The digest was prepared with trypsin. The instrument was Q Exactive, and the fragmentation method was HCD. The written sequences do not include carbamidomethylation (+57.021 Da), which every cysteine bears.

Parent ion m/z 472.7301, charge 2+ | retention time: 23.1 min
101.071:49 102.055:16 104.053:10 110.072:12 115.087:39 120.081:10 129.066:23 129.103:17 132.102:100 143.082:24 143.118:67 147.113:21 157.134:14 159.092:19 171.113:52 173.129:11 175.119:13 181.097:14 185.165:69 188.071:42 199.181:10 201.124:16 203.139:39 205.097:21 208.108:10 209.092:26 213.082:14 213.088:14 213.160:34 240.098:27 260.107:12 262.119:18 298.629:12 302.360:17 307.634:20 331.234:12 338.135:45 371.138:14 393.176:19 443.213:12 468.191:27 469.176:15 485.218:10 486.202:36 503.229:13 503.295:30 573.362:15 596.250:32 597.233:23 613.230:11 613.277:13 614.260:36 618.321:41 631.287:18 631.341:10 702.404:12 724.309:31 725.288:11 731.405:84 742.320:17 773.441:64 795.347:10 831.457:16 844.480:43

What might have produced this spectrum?
1) QPEMQQAL (prob. 99%)

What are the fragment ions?
y1+ 132.102, a1+ 101.071, b3-NH3+ 338.135, y2+ 203.139, b4+ 486.202, b5+ 614.260, b5-H2O+ 596.250, b6-H2O+ 724.309, b4-H2O+ 468.191, b2-NH3+ 209.092, b5-NH3+ 597.233, b6+ 742.320, imm. E 102.055, b4-NH3+ 469.176, b6-NH3+ 725.288, b2-H2O+ 208.108, b7-H2O+ 795.347, imm. M 104.053